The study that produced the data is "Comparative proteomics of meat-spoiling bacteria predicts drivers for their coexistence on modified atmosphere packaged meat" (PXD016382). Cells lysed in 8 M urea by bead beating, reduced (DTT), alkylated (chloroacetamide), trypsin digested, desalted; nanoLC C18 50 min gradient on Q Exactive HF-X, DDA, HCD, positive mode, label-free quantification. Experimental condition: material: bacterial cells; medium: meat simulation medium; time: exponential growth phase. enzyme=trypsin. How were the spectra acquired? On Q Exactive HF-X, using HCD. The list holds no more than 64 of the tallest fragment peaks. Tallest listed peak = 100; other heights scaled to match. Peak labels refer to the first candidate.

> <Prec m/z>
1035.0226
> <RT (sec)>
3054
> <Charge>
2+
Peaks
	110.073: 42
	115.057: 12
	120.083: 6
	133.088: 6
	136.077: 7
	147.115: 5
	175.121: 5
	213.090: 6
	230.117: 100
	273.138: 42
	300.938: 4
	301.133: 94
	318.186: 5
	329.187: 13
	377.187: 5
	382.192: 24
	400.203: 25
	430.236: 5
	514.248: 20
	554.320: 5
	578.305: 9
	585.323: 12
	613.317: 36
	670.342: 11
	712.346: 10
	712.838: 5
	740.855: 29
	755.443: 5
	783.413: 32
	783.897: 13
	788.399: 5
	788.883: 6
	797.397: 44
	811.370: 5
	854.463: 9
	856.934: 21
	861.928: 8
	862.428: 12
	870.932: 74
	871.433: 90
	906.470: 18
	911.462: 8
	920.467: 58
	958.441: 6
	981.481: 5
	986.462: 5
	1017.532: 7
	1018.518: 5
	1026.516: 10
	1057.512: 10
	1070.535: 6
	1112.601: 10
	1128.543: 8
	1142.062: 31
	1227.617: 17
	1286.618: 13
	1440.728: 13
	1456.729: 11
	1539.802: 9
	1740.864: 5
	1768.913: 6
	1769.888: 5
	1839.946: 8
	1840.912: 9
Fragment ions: 230.12 [y2], 329.19 [y3], 1456.73 [y14], 1768.91 [y17], 301.13 [b2], 400.20 [b3], 514.25 [b4], 613.32 [b5], 670.34 [b6], 854.46 [b8], 1070.54 [b10], 1286.62 [b12], 712.35 [b13 2+], 740.86 [b14 2+], 797.40 [b15 2+], 1740.86 [b16], 870.93 [b16 2+], 920.47 [b17 2+], 213.09 [y2-NH3], 382.19 [b3-H2O], 788.40 [b15-H2O 2+], 788.88 [b15-NH3 2+], 861.93 [b16-H2O 2+], 911.46 [b17-H2O 2+], 273.14 [a2], 585.32 [a5], 1026.52 [prec-NH3 2+], 318.19 [int(GLF)], 377.19 [int(YVN)], 110.07 [H immonium], 120.08 [F immonium], 136.08 [Y immonium], 862.43 [b16-H2O 2+ iso1], 871.43 [b16 2+ iso1]
Hits: {"HYVNVGIATDTDHGLFVPN": "99%"}
Modified residues: none
Formula: C93H137N25O29
Monoisotopic mass: 2068.0014 Da
Backbone bonds with an ion: 13 of 18